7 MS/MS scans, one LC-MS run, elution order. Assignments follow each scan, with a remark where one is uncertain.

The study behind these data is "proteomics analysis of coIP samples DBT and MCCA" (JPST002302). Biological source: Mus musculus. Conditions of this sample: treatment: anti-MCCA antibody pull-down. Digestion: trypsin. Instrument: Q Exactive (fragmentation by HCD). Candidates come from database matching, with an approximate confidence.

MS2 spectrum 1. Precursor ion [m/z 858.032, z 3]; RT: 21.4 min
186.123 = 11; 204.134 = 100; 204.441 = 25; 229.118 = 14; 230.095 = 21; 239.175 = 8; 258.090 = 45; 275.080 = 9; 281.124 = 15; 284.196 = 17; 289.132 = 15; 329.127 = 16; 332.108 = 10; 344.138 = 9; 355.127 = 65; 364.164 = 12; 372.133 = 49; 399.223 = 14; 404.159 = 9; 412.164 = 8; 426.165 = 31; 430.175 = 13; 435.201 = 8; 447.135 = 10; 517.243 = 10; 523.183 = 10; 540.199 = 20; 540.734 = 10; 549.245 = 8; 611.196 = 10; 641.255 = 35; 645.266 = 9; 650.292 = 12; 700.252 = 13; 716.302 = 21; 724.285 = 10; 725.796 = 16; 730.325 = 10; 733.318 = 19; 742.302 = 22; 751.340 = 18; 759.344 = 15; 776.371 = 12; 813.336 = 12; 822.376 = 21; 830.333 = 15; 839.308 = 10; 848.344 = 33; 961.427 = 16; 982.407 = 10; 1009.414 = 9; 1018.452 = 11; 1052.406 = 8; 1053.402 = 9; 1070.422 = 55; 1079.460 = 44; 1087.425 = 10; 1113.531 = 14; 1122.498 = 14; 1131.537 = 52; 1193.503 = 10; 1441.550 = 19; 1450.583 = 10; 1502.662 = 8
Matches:
  GLLDSEDC[Trioxidation]KLPC[Carbamidomethyl]NPC[Carbamidomethyl]ATTNAC[Carbamidomethyl]GK, probability 0.85
Peak annotations:
186.123 = 11 y_2-H2O; 204.134 = 100 y_2; 204.441 = 25 none; 229.118 = 14 none; 230.095 = 21 none; 239.175 = 8 none; 258.090 = 45 none; 275.080 = 9 none; 281.124 = 15 none; 284.196 = 17 b_3; 289.132 = 15 none; 329.127 = 16 int. PC[Carbamidomethyl]A; 332.108 = 10 int. DSE; 344.138 = 9 none; 355.127 = 65 none; 364.164 = 12 y_3; 372.133 = 49 int. PC[Carbamidomethyl]N; 399.223 = 14 b_4; 404.159 = 9 none; 412.164 = 8 none; 426.165 = 31 none; 430.175 = 13 int. PC[Carbamidomethyl]AT; 435.201 = 8 y_4; 447.135 = 10 int. DSED; 517.243 = 10 none; 523.183 = 10 none; 540.199 = 20 none; 540.734 = 10 none; 549.245 = 8 y_5; 611.196 = 10 none; 641.255 = 35 none; 645.266 = 9 int. PC[Carbamidomethyl]ATTN; 650.292 = 12 y_6; 700.252 = 13 int. PC[Carbamidomethyl]NPC[Carbamidomethyl]A; 716.302 = 21 none; 724.285 = 10 none; 725.796 = 16 y_13^2+; 730.325 = 10 b_7; 733.318 = 19 none; 742.302 = 22 none; 751.340 = 18 y_7; 759.344 = 15 none; 776.371 = 12 none; 813.336 = 12 none; 822.376 = 21 y_8; 830.333 = 15 none; 839.308 = 10 none; 848.344 = 33 none; 961.427 = 16 none; 982.407 = 10 y_9; 1009.414 = 9 b_9; 1018.452 = 11 none; 1052.406 = 8 none; 1053.402 = 9 none; 1070.422 = 55 none; 1079.460 = 44 y_10; 1087.425 = 10 y_19^2+; 1113.531 = 14 none; 1122.498 = 14 b_10; 1131.537 = 52 none; 1193.503 = 10 y_11; 1441.550 = 19 none; 1450.583 = 10 y_13; 1502.662 = 8 none

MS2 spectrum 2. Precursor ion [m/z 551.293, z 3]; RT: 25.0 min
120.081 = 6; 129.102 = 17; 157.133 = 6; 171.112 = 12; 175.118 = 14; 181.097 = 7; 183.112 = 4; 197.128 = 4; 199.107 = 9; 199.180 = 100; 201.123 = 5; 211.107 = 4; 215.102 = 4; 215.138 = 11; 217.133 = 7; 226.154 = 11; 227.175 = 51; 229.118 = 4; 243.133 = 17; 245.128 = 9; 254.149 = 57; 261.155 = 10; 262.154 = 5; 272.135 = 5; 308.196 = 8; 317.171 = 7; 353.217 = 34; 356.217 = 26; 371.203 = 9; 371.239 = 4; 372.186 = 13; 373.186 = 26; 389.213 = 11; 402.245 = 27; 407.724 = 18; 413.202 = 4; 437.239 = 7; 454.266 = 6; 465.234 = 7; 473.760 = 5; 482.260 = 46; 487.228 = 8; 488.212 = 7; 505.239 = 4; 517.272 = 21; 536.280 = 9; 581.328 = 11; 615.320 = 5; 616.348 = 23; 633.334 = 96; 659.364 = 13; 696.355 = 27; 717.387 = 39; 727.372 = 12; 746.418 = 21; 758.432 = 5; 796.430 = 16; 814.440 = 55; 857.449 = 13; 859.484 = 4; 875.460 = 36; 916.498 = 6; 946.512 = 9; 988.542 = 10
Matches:
  [Delta:H(2)C(2)]-LNVEVDAAPTVDLNR, probability 0.90
Peak annotations:
120.081 = 6 none; 129.102 = 17 none; 157.133 = 6 none; 171.112 = 12 none; 175.118 = 14 y_1; 181.097 = 7 none; 183.112 = 4 none; 197.128 = 4 none; 199.107 = 9 none; 199.180 = 100 none; 201.123 = 5 none; 211.107 = 4 none; 215.102 = 4 none; 215.138 = 11 none; 217.133 = 7 none; 226.154 = 11 a_2; 227.175 = 51 none; 229.118 = 4 none; 243.133 = 17 none; 245.128 = 9 none; 254.149 = 57 b_2; 261.155 = 10 none; 262.154 = 5 none; 272.135 = 5 y_2-NH3; 308.196 = 8 none; 317.171 = 7 none; 353.217 = 34 b_3; 356.217 = 26 none; 371.203 = 9 none; 371.239 = 4 none; 372.186 = 13 none; 373.186 = 26 none; 389.213 = 11 none; 402.245 = 27 y_3; 407.724 = 18 y_7^2+; 413.202 = 4 int. PTVD; 437.239 = 7 none; 454.266 = 6 a_4; 465.234 = 7 b_4-NH3; 473.760 = 5 none; 482.260 = 46 b_4; 487.228 = 8 none; 488.212 = 7 none; 505.239 = 4 none; 517.272 = 21 y_4; 536.280 = 9 none; 581.328 = 11 b_5; 615.320 = 5 none; 616.348 = 23 none; 633.334 = 96 none; 659.364 = 13 none; 696.355 = 27 b_6; 717.387 = 39 y_6; 727.372 = 12 none; 746.418 = 21 none; 758.432 = 5 none; 796.430 = 16 y_7-H2O; 814.440 = 55 y_7; 857.449 = 13 none; 859.484 = 4 none; 875.460 = 36 none; 916.498 = 6 none; 946.512 = 9 none; 988.542 = 10 none

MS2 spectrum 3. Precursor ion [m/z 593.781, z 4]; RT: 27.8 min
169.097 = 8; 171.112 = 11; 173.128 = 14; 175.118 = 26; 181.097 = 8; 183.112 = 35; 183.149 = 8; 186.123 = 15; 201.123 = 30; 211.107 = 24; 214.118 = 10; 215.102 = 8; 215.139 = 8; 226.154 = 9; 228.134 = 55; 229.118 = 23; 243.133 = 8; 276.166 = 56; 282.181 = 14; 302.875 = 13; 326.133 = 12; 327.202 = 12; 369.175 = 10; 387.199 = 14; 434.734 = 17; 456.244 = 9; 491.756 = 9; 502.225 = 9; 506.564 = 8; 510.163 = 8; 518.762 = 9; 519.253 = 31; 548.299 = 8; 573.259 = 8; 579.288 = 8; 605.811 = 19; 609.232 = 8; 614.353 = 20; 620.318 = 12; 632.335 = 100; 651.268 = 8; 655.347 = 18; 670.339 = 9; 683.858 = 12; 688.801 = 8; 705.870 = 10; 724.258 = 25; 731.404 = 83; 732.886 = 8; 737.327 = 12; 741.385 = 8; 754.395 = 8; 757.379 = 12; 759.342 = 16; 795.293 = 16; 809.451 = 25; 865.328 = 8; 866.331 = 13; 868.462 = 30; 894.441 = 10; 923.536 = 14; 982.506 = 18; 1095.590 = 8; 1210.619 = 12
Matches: unknown

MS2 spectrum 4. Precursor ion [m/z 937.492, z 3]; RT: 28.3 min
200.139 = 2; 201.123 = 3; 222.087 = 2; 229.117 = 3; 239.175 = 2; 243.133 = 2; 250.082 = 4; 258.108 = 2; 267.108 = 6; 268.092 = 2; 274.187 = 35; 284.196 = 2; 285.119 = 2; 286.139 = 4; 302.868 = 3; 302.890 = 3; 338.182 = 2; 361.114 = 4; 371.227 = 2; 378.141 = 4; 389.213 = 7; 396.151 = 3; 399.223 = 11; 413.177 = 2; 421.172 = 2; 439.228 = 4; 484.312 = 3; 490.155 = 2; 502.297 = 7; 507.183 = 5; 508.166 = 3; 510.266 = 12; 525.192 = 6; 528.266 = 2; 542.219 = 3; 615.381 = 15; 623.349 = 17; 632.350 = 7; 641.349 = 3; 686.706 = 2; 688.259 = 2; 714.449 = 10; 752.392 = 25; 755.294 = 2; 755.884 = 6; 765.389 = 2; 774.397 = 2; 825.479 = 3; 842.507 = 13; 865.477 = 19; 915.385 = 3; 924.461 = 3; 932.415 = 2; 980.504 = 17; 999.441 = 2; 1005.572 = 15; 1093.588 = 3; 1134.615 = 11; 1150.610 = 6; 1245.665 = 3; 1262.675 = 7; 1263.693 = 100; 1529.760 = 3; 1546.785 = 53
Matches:
  MLREHQELMSM[Oxidation]KLALDIEIATYR as its M+3 isotope, probability 0.30
  MLREHQELM[Oxidation]SMKLALDIEIATYR as its M+3 isotope, probability 0.30
  M[Oxidation]LREHQELMSMKLALDIEIATYR as its M+3 isotope, probability 0.25
The peaks do not settle the modification site.
Peak annotations for the first candidate:
200.139 = 2 none; 201.123 = 3 b_3^2+; 222.087 = 2 none; 229.117 = 3 none; 239.175 = 2 none; 243.133 = 2 none; 250.082 = 4 none; 258.108 = 2 none; 267.108 = 6 none; 268.092 = 2 none; 274.187 = 35 none; 284.196 = 2 none; 285.119 = 2 none; 286.139 = 4 none; 302.868 = 3 none; 302.890 = 3 none; 338.182 = 2 y_2; 361.114 = 4 none; 371.227 = 2 none; 378.141 = 4 none; 389.213 = 7 none; 396.151 = 3 none; 399.223 = 11 none; 413.177 = 2 none; 421.172 = 2 none; 439.228 = 4 y_3; 484.312 = 3 none; 490.155 = 2 none; 502.297 = 7 none; 507.183 = 5 none; 508.166 = 3 none; 510.266 = 12 y_4; 525.192 = 6 none; 528.266 = 2 none; 542.219 = 3 none; 615.381 = 15 none; 623.349 = 17 y_5; 632.350 = 7 none; 641.349 = 3 none; 686.706 = 2 none; 688.259 = 2 none; 714.449 = 10 none; 752.392 = 25 y_6; 755.294 = 2 none; 755.884 = 6 none; 765.389 = 2 none; 774.397 = 2 none; 825.479 = 3 none; 842.507 = 13 none; 865.477 = 19 y_7; 915.385 = 3 none; 924.461 = 3 none; 932.415 = 2 none; 980.504 = 17 y_8; 999.441 = 2 none; 1005.572 = 15 none; 1093.588 = 3 y_9; 1134.615 = 11 none; 1150.610 = 6 none; 1245.665 = 3 none; 1262.675 = 7 none; 1263.693 = 100 none; 1529.760 = 3 none; 1546.785 = 53 none

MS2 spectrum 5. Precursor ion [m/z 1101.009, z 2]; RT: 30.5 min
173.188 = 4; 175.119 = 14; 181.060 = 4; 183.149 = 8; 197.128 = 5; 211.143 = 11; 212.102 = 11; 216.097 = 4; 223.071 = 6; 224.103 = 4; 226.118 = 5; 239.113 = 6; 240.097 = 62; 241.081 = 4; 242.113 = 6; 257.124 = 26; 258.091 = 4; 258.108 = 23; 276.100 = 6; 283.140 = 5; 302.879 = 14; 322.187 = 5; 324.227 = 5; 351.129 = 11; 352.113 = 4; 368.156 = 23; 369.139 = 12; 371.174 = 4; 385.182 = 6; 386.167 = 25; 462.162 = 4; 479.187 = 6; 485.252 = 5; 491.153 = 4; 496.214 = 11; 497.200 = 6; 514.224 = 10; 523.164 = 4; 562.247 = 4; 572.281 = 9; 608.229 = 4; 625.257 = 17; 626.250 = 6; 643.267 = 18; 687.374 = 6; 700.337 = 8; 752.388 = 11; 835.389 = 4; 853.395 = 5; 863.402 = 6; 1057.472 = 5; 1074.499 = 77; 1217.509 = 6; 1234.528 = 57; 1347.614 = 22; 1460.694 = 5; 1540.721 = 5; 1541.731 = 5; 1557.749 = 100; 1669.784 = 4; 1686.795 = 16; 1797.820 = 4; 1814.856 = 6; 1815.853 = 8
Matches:
  SQQQE[Carbamidomethyl]PLVC[Carbamidomethyl]PNYQSYFR, probability 0.55
  [Carbamidomethyl]-SQQQEPLVC[Carbamidomethyl]PNYQSYFR, probability 0.10
The peaks do not settle the modification site.
Peak annotations for the first candidate:
173.188 = 4 none; 175.119 = 14 y_1; 181.060 = 4 none; 183.149 = 8 none; 197.128 = 5 none; 211.143 = 11 none; 212.102 = 11 none; 216.097 = 4 b_2; 223.071 = 6 none; 224.103 = 4 none; 226.118 = 5 none; 239.113 = 6 none; 240.097 = 62 none; 241.081 = 4 none; 242.113 = 6 none; 257.124 = 26 none; 258.091 = 4 none; 258.108 = 23 none; 276.100 = 6 none; 283.140 = 5 none; 302.879 = 14 none; 322.187 = 5 y_2; 324.227 = 5 none; 351.129 = 11 none; 352.113 = 4 none; 368.156 = 23 none; 369.139 = 12 none; 371.174 = 4 none; 385.182 = 6 int. QQQ; 386.167 = 25 none; 462.162 = 4 none; 479.187 = 6 none; 485.252 = 5 y_3; 491.153 = 4 none; 496.214 = 11 none; 497.200 = 6 none; 514.224 = 10 none; 523.164 = 4 none; 562.247 = 4 none; 572.281 = 9 y_4; 608.229 = 4 none; 625.257 = 17 none; 626.250 = 6 none; 643.267 = 18 none; 687.374 = 6 none; 700.337 = 8 y_5; 752.388 = 11 none; 835.389 = 4 none; 853.395 = 5 none; 863.402 = 6 y_6; 1057.472 = 5 none; 1074.499 = 77 y_8; 1217.509 = 6 y_9-NH3; 1234.528 = 57 y_9; 1347.614 = 22 none; 1460.694 = 5 none; 1540.721 = 5 none; 1541.731 = 5 none; 1557.749 = 100 none; 1669.784 = 4 none; 1686.795 = 16 none; 1797.820 = 4 none; 1814.856 = 6 none; 1815.853 = 8 none

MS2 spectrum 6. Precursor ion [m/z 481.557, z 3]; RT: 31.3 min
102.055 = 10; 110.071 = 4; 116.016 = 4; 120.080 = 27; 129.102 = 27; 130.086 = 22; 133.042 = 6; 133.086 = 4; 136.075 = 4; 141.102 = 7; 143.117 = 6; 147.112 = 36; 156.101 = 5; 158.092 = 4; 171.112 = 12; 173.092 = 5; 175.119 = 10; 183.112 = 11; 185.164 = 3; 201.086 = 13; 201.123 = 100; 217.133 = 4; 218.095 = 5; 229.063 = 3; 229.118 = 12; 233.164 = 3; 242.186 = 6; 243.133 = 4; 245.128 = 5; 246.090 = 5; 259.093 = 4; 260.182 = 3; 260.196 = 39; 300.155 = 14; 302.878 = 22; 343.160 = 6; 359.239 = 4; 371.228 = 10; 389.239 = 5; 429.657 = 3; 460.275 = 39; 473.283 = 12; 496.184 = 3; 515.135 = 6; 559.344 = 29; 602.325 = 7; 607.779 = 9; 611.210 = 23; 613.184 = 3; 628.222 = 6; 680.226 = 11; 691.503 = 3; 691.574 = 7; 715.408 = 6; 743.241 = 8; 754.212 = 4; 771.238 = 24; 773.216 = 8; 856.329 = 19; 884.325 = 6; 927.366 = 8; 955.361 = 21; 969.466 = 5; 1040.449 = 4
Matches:
  DLNMDC[Carbamidomethyl]IVAEIK with a sodium ion in place of a proton (+21.982 Da); the site is not settled, probability 0.90
Peak annotations:
102.055 = 10 immonium E; 110.071 = 4 none; 116.016 = 4 none; 120.080 = 27 none; 129.102 = 27 y_1-H2O; 130.086 = 22 y_1-NH3; 133.042 = 6 immonium C(cam); 133.086 = 4 none; 136.075 = 4 none; 141.102 = 7 none; 143.117 = 6 int. VA-CO; 147.112 = 36 y_1; 156.101 = 5 none; 158.092 = 4 none; 171.112 = 12 int. VA; 173.092 = 5 int. AE-CO; 175.119 = 10 none; 183.112 = 11 none; 185.164 = 3 none; 201.086 = 13 int. AE; 201.123 = 100 a_2; 217.133 = 4 none; 218.095 = 5 int. NM-CO; 229.063 = 3 none; 229.118 = 12 b_2; 233.164 = 3 none; 242.186 = 6 y_2-H2O; 243.133 = 4 int. EI; 245.128 = 5 none; 246.090 = 5 int. NM; 259.093 = 4 none; 260.182 = 3 none; 260.196 = 39 y_2; 300.155 = 14 int. VAE; 302.878 = 22 none; 343.160 = 6 b_3; 359.239 = 4 none; 371.228 = 10 y_3-H2O; 389.239 = 5 y_3; 429.657 = 3 none; 460.275 = 39 y_4; 473.283 = 12 none; 496.184 = 3 int. LNMD[Cation:Na]; 515.135 = 6 none; 559.344 = 29 y_5; 602.325 = 7 none; 607.779 = 9 y_10^2+; 611.210 = 23 b_5; 613.184 = 3 none; 628.222 = 6 none; 680.226 = 11 none; 691.503 = 3 none; 691.574 = 7 none; 715.408 = 6 none; 743.241 = 8 a_6; 754.212 = 4 b_6-NH3; 771.238 = 24 b_6; 773.216 = 8 none; 856.329 = 19 a_7; 884.325 = 6 b_7; 927.366 = 8 none; 955.361 = 21 none; 969.466 = 5 y_8; 1040.449 = 4 none

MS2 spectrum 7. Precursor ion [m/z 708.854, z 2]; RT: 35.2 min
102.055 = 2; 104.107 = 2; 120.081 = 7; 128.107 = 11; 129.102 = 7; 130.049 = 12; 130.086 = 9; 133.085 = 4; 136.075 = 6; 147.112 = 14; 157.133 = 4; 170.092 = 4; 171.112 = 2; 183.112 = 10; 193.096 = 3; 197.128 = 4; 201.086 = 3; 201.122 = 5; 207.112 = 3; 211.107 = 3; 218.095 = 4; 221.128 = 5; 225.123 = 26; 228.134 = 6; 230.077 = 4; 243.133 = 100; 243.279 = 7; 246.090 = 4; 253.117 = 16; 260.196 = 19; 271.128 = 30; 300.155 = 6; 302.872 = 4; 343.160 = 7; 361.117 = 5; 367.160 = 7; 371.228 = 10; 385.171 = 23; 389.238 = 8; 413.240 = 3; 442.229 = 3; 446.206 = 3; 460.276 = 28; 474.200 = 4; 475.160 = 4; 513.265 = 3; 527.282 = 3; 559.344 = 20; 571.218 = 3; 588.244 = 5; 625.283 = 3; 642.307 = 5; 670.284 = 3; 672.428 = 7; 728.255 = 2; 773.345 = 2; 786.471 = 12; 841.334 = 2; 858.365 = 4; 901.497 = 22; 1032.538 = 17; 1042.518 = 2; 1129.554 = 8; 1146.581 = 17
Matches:
  [Acetyl]-VENMENVLGELK, probability 0.35
  [Acetyl]-VEMNENVLGELK, probability 0.35
The order of two neighbouring residues is in doubt.
Peak annotations for the first candidate:
102.055 = 2 immonium E; 104.107 = 2 none; 120.081 = 7 none; 128.107 = 11 none; 129.102 = 7 y_1-H2O; 130.049 = 12 none; 130.086 = 9 y_1-NH3; 133.085 = 4 none; 136.075 = 6 none; 147.112 = 14 y_1; 157.133 = 4 none; 170.092 = 4 none; 171.112 = 2 int. LG; 183.112 = 10 none; 193.096 = 3 none; 197.128 = 4 none; 201.086 = 3 none; 201.122 = 5 none; 207.112 = 3 none; 211.107 = 3 none; 218.095 = 4 int. NM-CO; 221.128 = 5 none; 225.123 = 26 none; 228.134 = 6 none; 230.077 = 4 none; 243.133 = 100 a_2; 243.279 = 7 none; 246.090 = 4 int. NM; 253.117 = 16 b_2-H2O; 260.196 = 19 y_2; 271.128 = 30 b_2; 300.155 = 6 int. LGE; 302.872 = 4 none; 343.160 = 7 int. ENV; 361.117 = 5 none; 367.160 = 7 b_3-H2O; 371.228 = 10 y_3-H2O; 385.171 = 23 b_3; 389.238 = 8 y_3; 413.240 = 3 int. LGEL; 442.229 = 3 none; 446.206 = 3 none; 460.276 = 28 none; 474.200 = 4 int. MENV; 475.160 = 4 none; 513.265 = 3 none; 527.282 = 3 none; 559.344 = 20 y_5; 571.218 = 3 none; 588.244 = 5 none; 625.283 = 3 none; 642.307 = 5 none; 670.284 = 3 none; 672.428 = 7 none; 728.255 = 2 none; 773.345 = 2 none; 786.471 = 12 none; 841.334 = 2 b_7-NH3; 858.365 = 4 b_7; 901.497 = 22 y_8; 1032.538 = 17 y_9; 1042.518 = 2 none; 1129.554 = 8 y_10-NH3; 1146.581 = 17 y_10